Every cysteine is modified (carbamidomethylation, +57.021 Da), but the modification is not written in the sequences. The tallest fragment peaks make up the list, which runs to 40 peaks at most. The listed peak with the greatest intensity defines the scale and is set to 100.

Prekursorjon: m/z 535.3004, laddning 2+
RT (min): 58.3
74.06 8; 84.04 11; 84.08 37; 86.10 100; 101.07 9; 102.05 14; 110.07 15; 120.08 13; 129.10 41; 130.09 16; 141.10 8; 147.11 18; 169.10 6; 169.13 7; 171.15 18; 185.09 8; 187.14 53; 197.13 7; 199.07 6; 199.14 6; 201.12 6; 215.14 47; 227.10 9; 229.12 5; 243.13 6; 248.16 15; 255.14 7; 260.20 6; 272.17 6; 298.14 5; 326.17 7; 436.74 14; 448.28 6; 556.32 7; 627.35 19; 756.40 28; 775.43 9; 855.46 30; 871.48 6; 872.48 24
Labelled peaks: a1 at 74.06, Imm-E-H2O at 84.04, Imm-L/I at 86.10, Imm-E at 102.05, a2 at 187.14, b2-H2O at 197.13, VE-CO internal at 201.12, b2 at 215.14, VE internal at 229.12, y2-NH3 at 255.14, y2 at 272.17, y5 at 556.32, y6 at 627.35, y7 at 756.40, y8 at 855.46
Call: TLVEANGLPR - 0.90
Mods: none
Calculated monoisotopic mass: 1068.5928 Da
Error: -6.1 ppm
Matched intensity: 53%

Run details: Taxon: Mytilus edulis. The proteins had been digested by trypsin. The mass spectrometer used for acquisition was Q Exactive.